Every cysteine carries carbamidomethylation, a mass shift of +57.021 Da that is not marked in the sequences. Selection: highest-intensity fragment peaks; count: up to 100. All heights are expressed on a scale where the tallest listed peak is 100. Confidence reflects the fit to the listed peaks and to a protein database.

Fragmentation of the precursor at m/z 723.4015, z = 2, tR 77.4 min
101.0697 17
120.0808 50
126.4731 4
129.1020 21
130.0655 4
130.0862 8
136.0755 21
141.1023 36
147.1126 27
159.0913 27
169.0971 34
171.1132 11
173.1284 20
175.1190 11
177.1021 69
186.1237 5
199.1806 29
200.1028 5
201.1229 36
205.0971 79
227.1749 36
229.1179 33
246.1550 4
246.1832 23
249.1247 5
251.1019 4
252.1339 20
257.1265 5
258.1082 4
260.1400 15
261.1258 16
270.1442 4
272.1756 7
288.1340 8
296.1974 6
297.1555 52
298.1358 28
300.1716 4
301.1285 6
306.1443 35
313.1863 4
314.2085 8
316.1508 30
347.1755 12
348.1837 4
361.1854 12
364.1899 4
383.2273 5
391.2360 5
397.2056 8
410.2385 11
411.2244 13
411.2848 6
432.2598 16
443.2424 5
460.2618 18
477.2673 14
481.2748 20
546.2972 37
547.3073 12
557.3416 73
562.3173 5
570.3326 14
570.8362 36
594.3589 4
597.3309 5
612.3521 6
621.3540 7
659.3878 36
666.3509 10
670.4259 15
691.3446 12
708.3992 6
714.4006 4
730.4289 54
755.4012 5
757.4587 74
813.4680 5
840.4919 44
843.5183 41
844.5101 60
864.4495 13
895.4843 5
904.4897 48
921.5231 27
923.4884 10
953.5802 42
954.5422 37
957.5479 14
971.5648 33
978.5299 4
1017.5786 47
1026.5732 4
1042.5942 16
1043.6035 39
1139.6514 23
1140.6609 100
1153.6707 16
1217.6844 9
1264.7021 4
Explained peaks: 175.1190 [y1], 246.1550 [y2], 557.3416 [y5], 670.4259 [y6], 757.4587 [y7], 904.4897 [y8], 1017.5786 [y9], 1217.6844 [y11], 229.1179 [b2], 316.1508 [b3], 840.4919 [y8-64], 953.5802 [y9-64], 411.2244 [b4-18], 201.1229 [a2], 714.4006 [precursor-18(2+)], 296.1974 [internal SIL-18], 314.2085 [internal SIL], 383.2273 [internal PLTA]
Leading candidate: VESILM(ox)SLPLTAR
Confidence: highly likely
Error: -5.2 ppm; Matched intensity: 24%; Bonds covered: 9 of 12; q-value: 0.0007; Protein: coproporphyrinogen oxidase (SMACR_02306, A0A8S8ZYG4); Position in protein: 370-382; Precursor neutral mass: 1444.788 Da
Likely interfering peptide: GFTPAQLAINWVK/2 at m/z 722.90, with 147.1126 [y1], 205.0971 [b2], 246.1832 [y2], 306.1443 [b3], 432.2598 [y3], 659.3878 [y5], 730.4289 [y6], 971.5648 [y8], 1139.6514 [y10]

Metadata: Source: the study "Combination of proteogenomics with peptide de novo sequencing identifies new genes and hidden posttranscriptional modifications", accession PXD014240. Species of origin: Sordaria macrospora. Sample conditions: strain: R19027 (wild type); genotype: wild type; genome: PRJNA391581; material: mycelium; time: 7 days; medium: BMM liquid medium; method: trypsin digestion, pH 8. Peptides were generated by digestion with trypsin.